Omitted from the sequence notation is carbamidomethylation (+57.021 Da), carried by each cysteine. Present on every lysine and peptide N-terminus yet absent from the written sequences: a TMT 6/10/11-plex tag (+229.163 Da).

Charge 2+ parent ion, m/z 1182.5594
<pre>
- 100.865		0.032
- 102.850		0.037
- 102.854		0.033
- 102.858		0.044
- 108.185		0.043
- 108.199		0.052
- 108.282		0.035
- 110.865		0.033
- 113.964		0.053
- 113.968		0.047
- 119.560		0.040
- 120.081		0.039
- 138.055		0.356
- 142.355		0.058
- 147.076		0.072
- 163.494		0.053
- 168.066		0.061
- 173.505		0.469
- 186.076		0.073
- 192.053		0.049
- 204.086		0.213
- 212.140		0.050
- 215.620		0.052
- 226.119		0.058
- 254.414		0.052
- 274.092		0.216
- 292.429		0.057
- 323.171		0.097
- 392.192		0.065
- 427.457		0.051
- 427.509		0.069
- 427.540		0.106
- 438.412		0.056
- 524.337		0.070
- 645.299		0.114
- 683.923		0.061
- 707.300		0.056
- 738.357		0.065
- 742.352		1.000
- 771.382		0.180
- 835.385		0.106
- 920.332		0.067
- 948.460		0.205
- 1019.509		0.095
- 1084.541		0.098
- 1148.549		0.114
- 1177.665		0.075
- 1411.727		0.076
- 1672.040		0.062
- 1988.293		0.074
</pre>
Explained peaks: imm. F 120.081; y1 147.076; int(PPQ) 323.171; y5 645.299; y6 742.352; b6-CH4SO 771.382; b6 835.385; b7 948.460; b8 1019.509; b9-CH4SO 1084.541; b9 1148.549
Possible sequences:
1. GSAM(+15.99)QDLAEVNNFPPQSWQ: high, 90%
Mods: oxidation on M4
Chemical formula: C100[13C]4H155N26[15N]O34S
Error: -0.5 ppm
Protein: AP-1 complex subunit gamma-1 (AP1G1, O43747)
Observed mass: 2363.104 Da
Order not shown by the fragments: G1-D6, V10-F13, P15-W18

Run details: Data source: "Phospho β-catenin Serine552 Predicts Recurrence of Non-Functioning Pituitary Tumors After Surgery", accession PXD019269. Taxonomy: Homo sapiens. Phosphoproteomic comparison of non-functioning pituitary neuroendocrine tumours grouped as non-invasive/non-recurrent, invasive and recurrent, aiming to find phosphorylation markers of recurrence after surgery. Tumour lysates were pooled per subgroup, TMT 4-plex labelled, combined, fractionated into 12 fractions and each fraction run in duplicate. Recorded for this sample: material: pituitary tumour tissue; clinical group: non-functioning pituitary tumour; extract: TiO2 phosphopeptide enrichment; tmt channels: non-invasive/non-recurrent (126), invasive (127, 129), recurrent (130); fraction: bRPLC fraction 6. Digestion enzyme: trypsin. MS/MS on LTQ Orbitrap, fragmentation by HCD.